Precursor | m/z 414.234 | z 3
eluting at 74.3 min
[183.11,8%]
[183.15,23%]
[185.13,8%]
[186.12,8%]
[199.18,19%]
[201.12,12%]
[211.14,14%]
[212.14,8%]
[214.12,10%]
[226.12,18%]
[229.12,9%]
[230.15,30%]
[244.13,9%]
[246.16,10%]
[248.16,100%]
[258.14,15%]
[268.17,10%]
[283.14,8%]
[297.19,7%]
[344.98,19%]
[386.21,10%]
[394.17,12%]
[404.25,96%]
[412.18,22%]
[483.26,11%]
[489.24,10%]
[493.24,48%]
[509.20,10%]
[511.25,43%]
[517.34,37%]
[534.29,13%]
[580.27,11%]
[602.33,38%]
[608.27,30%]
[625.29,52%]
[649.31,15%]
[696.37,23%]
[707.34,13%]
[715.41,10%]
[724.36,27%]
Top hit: (pyro)-EGDKVNVLGVTK
How sure: 0.70
Neutral mass: 1239.680 Da
Peak labels: 183.11 internal-VT-H2O; 186.12 internal-VN-CO; 201.12 internal-VT; 214.12 internal-VN; 230.15 y2-H2O; 244.13 internal-DK; 248.16 y2; 258.14 internal-GVT; 394.17 b4-H2O; 404.25 y4; 412.18 b4; 483.26 a5; 493.24 b5-H2O; 511.25 b5; 517.34 y5; 608.27 b6-NH3; 625.29 b6; 696.37 a7; 707.34 b7-NH3; 724.36 b7

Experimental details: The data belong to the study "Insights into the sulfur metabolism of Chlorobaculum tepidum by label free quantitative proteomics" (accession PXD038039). The sample was obtained from Chlorobaculum tepidum TLS. Conditions of this sample: material: whole cell lysate; time: 40 hours post incubation. Digestion of the proteins employed trypsin. Spectra were acquired by HCD fragmentation.